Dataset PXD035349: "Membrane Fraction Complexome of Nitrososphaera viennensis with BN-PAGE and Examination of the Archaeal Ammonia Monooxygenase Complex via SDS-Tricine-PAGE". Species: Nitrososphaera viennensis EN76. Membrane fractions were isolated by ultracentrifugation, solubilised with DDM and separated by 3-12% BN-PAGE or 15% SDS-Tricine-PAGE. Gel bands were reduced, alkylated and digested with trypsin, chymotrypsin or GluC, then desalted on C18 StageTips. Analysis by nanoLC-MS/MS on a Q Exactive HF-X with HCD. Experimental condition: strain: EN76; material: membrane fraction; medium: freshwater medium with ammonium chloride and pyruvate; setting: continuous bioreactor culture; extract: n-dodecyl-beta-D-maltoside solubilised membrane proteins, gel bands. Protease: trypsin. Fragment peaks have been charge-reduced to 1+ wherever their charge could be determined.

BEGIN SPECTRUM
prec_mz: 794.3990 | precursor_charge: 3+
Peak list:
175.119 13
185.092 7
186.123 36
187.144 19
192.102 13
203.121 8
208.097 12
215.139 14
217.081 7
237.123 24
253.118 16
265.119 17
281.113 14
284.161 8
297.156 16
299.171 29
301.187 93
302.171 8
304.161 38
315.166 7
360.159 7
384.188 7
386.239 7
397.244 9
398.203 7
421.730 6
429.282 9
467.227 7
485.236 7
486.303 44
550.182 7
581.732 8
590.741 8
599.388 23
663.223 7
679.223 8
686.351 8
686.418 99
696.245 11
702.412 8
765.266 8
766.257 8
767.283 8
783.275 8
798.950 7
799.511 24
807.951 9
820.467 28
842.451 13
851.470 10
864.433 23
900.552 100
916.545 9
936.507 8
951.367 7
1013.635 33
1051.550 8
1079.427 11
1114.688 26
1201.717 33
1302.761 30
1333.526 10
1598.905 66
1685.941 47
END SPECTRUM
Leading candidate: not identified
Measured neutral mass: 2380.175 Da